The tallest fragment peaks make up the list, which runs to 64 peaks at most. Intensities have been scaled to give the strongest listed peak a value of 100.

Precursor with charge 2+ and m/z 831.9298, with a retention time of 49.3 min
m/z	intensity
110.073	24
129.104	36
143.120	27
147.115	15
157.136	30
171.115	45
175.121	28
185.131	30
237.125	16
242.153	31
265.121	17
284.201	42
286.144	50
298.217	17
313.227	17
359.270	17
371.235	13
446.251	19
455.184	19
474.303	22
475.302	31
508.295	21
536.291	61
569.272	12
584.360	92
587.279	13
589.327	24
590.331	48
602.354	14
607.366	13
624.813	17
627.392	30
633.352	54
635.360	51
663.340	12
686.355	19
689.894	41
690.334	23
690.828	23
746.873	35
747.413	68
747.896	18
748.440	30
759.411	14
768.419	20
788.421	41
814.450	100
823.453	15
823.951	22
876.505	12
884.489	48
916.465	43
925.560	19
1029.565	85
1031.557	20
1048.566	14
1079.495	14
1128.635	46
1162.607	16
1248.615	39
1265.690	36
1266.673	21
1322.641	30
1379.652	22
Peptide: AVIMGC(+57.02)FHYPAQLR
Confidence: 99%
Formula: C75H115N21O18S2; Precursor mass error: +16.8 ppm; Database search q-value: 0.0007; Protein match: Probable septum site-determining protein MinC (minC, A0A291KD65); Organism: Brochothrix thermosphacta; Order not fixed by the main ion series: A1-V2, G5-C6, H8-Y9, P10-L13
Explained peaks: imm. H (110.07), a(2)+ (143.12), b(2)+ (171.12), y(1)+ (175.12), b(3)+ (284.20), y(5)+ (584.36), y(10)++ (624.81), y(11)++ (690.33), y(12)++ (746.87), y(7)+ (884.49), y(8)+ (1031.56), b(9)+ (1079.50), y(10)+ (1248.62), y(11)+ (1379.65)

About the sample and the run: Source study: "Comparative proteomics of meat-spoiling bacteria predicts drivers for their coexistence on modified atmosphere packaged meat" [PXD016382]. Recorded for this sample: material: bacterial cells; medium: meat simulation medium; time: exponential growth phase. The protease used was trypsin. The fragmentation method was HCD, and the measurements were made on Q Exactive HF-X.